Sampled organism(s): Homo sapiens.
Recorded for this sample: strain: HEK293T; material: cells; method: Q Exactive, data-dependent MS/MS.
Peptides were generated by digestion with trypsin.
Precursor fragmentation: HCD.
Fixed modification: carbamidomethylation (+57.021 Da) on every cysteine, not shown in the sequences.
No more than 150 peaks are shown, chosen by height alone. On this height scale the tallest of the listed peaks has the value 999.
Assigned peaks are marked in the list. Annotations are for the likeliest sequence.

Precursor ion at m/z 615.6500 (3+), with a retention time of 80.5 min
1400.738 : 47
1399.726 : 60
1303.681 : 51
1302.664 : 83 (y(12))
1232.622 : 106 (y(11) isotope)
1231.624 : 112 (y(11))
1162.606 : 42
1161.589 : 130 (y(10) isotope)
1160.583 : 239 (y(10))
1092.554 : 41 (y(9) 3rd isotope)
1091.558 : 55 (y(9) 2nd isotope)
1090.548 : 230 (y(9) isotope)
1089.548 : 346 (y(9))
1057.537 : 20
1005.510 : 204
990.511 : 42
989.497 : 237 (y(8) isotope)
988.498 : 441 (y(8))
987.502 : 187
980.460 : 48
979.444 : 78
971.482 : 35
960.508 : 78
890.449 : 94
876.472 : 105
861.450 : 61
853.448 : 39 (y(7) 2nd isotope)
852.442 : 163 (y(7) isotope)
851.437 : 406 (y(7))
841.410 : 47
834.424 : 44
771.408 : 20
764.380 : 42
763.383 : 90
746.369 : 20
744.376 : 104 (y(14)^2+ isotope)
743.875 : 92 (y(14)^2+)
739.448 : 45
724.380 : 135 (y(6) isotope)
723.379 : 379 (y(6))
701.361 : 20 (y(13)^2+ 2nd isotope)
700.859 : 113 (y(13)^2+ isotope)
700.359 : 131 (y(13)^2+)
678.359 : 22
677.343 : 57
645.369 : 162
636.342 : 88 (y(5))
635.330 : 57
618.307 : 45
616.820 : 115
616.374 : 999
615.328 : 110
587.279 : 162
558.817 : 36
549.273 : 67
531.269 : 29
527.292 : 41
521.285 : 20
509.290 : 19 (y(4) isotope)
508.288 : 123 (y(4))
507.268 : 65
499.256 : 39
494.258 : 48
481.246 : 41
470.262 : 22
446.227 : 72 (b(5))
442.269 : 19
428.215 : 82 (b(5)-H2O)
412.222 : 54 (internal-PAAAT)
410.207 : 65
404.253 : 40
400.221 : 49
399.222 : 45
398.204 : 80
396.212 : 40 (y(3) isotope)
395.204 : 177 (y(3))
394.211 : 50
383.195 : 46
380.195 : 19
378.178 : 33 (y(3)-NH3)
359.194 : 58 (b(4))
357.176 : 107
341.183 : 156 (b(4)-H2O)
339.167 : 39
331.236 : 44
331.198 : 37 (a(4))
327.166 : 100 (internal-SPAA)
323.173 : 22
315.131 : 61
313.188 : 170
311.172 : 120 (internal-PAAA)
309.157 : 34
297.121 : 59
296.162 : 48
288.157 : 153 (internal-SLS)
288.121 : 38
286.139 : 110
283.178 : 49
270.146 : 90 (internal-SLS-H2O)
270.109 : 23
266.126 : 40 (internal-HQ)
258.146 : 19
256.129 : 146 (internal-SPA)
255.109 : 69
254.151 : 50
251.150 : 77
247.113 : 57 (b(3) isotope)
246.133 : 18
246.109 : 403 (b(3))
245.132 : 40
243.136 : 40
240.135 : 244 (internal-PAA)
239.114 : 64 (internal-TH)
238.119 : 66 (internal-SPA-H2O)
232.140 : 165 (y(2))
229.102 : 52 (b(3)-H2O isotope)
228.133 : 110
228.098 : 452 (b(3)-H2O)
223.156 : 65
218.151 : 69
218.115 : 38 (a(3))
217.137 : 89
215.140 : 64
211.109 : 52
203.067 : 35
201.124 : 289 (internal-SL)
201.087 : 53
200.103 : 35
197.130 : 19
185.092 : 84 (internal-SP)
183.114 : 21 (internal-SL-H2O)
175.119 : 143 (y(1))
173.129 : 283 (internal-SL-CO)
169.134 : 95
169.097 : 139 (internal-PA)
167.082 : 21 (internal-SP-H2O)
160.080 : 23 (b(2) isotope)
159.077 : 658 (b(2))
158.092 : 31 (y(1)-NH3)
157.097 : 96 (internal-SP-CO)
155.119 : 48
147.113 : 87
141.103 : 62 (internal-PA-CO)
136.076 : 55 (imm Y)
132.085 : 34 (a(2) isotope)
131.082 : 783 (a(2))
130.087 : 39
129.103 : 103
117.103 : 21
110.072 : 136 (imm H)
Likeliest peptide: SASLSPAAATHQSQIYGR (0.99)
Chemical formula: C78H125N25O27 | Theoretical neutral mass: 1843.9177 Da | Mass error: +5.7 ppm | Intensity explained: 61% | Protein match: Histone acetyltransferase KAT6B (KAT6B, Q8WYB5) | Neutral mass: 1843.928 Da | Order not fixed by the main ion series: S1-A2